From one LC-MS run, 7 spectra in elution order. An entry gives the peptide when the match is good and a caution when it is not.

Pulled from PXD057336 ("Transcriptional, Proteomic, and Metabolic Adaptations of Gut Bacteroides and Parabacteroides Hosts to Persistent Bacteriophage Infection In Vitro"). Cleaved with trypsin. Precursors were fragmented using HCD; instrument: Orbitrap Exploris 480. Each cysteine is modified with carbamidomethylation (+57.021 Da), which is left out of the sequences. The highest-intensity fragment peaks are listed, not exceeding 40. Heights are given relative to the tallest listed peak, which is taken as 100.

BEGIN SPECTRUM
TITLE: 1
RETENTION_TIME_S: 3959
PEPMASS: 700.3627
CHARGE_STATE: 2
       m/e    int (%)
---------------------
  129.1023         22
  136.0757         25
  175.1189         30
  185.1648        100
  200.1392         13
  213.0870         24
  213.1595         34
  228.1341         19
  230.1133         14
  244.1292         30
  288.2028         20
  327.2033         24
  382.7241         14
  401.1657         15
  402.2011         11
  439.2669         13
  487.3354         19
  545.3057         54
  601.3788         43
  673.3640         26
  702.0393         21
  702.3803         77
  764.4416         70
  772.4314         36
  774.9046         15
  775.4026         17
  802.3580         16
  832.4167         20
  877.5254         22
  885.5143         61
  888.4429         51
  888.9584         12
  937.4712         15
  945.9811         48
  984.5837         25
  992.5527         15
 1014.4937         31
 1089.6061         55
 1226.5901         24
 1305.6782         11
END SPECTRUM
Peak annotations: no ion series assigned
Proposed peptide: no peptide assigned

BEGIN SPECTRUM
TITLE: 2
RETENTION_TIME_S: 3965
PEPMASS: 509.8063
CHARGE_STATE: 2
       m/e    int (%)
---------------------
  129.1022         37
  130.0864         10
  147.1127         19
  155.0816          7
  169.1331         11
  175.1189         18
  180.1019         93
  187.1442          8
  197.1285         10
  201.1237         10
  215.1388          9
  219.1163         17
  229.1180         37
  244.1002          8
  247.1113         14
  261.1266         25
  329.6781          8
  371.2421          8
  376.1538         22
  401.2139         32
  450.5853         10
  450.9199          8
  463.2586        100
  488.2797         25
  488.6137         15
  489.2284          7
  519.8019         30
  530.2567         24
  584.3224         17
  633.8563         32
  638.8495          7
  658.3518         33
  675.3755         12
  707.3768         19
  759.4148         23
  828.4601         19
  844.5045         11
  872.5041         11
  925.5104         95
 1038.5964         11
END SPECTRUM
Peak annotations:
147.1127	y1 +K
759.4148	b7
872.5041	b8 +I
129.1022	y1-H2O
130.0864	y1-NH3
844.5045	y8-H2O
Proposed peptide: RFDLGLGIK
Conf.: tentative
Could also be: RFDLGLGLK (doubtful)
These differ only by I and L, which have the same mass.
Probably co-isolated: IM[+15.9949]VELPGIKEPER/3 at m/z 509.61, with y1 175.1189, b2 261.1266, y3 401.2139, y4 530.2567, y5 658.3518, y7 828.4601, y8 925.5104, y9 1038.5964

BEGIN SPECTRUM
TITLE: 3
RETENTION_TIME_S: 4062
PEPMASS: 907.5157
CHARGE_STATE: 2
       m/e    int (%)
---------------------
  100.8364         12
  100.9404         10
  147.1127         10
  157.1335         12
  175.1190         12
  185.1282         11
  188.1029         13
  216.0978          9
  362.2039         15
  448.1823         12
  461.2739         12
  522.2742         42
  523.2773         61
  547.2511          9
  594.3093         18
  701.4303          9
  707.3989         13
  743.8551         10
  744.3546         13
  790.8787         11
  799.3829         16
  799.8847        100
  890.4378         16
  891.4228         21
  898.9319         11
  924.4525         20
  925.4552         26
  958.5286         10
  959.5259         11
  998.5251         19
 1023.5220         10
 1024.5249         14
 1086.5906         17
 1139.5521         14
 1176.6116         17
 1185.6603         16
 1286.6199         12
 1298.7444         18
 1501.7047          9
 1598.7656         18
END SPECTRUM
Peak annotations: no ion series assigned
Proposed peptide: no reliable match

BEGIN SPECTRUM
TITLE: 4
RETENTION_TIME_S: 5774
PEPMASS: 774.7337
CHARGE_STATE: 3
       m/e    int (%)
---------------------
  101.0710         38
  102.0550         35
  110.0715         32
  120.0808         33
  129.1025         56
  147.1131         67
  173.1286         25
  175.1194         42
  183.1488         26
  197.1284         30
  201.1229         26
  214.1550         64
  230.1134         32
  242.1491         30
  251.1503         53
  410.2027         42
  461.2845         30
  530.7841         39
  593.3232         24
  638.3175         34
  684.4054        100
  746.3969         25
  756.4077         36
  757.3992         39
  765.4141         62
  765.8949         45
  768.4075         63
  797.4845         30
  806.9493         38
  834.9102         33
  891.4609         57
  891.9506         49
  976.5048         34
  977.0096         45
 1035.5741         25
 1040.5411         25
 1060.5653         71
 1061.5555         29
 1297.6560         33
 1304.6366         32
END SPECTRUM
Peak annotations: no ion series assigned
Proposed peptide: unidentified

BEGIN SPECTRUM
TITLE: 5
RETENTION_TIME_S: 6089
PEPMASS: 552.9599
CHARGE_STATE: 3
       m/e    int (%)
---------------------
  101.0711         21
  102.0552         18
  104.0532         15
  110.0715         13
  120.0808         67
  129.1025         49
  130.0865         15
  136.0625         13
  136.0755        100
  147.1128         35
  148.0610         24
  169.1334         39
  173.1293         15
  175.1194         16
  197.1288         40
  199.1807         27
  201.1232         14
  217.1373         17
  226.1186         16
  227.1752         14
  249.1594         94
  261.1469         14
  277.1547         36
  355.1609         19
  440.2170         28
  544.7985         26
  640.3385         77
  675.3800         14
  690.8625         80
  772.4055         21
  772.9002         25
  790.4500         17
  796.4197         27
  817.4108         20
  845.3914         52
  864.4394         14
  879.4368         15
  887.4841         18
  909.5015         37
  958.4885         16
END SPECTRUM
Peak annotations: no ion series assigned
Proposed peptide: unidentified

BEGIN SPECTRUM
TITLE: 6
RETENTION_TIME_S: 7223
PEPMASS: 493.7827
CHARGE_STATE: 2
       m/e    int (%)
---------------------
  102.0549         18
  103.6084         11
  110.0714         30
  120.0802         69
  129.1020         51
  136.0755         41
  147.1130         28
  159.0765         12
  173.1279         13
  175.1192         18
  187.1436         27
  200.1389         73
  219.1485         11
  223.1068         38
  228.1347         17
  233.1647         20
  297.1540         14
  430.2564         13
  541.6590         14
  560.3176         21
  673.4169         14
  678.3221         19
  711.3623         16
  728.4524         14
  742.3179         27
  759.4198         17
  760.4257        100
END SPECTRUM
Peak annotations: no ion series assigned
Proposed peptide: no confident match

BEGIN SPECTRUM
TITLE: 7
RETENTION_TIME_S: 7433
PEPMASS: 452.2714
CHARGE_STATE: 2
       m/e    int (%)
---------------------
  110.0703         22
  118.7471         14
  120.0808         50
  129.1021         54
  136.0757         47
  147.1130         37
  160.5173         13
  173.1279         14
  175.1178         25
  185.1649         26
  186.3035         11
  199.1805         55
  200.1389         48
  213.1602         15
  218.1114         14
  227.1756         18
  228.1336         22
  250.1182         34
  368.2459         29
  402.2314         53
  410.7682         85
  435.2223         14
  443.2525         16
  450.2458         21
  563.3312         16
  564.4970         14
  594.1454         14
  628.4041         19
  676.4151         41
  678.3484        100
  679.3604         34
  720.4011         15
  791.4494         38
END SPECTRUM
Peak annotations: no ion series assigned
Proposed peptide: none found